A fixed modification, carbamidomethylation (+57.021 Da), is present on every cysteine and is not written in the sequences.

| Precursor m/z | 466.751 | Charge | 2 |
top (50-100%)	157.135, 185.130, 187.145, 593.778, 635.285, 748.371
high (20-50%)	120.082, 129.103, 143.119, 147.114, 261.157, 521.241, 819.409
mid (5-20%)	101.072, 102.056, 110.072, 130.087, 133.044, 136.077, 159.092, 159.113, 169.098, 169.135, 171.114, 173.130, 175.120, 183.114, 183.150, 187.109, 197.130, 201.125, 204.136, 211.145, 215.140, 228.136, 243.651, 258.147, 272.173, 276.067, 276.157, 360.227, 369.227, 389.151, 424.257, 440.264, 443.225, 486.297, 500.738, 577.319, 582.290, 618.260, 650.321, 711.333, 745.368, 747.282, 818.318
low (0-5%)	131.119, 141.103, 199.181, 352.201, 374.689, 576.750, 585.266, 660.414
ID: LALN[+0.9840]CVGGK, probability 99%
Mods: deamidation on N4
Backbone bonds with an ion: 7 of 8
Neutral mass: 931.487 Da
Order not fixed by the main ion series: N4-C5
Identified fragments: 129.103 y1-H2O, 130.087 y1-NH3, 133.044 imm(C(cam)), 147.114 y1, 157.135 a2, 185.130 b2, 187.109 y2-NH3, 204.136 y2, 261.157 y3, 276.067 int(N[+0.9840]C), 360.227 y4, 374.689 y7(2+), 389.151 int(LN[+0.9840]C), 618.260 y6-NH3, 635.285 y6, 748.371 y7, 819.409 y8

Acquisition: Species of origin: Homo sapiens. Recorded for this sample: method: Q Exactive, LC-MS/MS. Proteolytic enzyme: trypsin. Acquired with HCD fragmentation.